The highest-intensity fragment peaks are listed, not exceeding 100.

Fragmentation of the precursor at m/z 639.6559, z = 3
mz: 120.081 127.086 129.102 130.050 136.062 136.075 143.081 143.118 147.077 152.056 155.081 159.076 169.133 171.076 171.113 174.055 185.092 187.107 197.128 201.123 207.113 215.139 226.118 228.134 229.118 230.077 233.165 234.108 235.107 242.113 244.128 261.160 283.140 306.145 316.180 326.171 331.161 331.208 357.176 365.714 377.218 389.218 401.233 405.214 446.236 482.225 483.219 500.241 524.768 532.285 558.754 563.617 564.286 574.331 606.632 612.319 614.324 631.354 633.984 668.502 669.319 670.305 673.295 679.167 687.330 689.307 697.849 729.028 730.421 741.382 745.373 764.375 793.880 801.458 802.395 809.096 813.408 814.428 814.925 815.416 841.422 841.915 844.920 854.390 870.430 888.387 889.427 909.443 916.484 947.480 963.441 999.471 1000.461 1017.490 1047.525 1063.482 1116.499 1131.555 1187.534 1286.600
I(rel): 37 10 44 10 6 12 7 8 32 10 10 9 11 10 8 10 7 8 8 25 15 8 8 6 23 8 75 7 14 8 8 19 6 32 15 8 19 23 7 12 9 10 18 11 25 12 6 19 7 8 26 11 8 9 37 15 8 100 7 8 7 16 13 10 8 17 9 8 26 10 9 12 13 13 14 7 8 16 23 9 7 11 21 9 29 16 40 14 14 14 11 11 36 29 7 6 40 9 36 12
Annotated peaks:
* 331.208 = y3 +GRV
* 446.236 = y4 +D
* 574.331 = y5 +K
* 631.354 = y6 +G
* 316.180 = y6 2+
* 730.421 = y7 +V
* 365.714 = y7 2+
* 801.458 = y8 +A
* 401.233 = y8 2+
* 916.484 = y9 +D
* 1047.525 = y10 +M
* 844.920 = y16 2+
* 563.617 = y16 3+
* 909.443 = y17 2+ +E
* 606.632 = y17 3+
* 229.118 = b2 +VE
* 357.176 = b4 +GA
* 741.382 = b7 +REV
* 870.430 = b8 +E
* 1116.499 = b10 +MD
* 558.754 = b10 2+
* 1187.534 = b11 +A
* 1286.600 = b12 +V
* 793.880 = b15 2+ +GKD
* 614.324 = y6-NH3
* 201.123 = a2
* 633.984 = prec-NH3 3+
* 228.134 = int(AVG)
Candidate: VEGAREVEMDAVGKDGRV (almost certain, 99%)
Bonds covered: 12 of 17 | Species: Homo sapiens | Order taken from the database: G3-A4, R5-V7, G16-V18

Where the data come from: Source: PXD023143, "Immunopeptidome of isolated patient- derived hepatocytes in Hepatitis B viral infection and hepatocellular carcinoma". Sampled organism(s): Homo sapiens. Sample conditions: extract: HLA-I bound peptides (immunoprecipitation). Data were acquired on peptides that had not been treated with a protease. The spectra come from Orbitrap Fusion Lumos, and fragmentation was by HCD.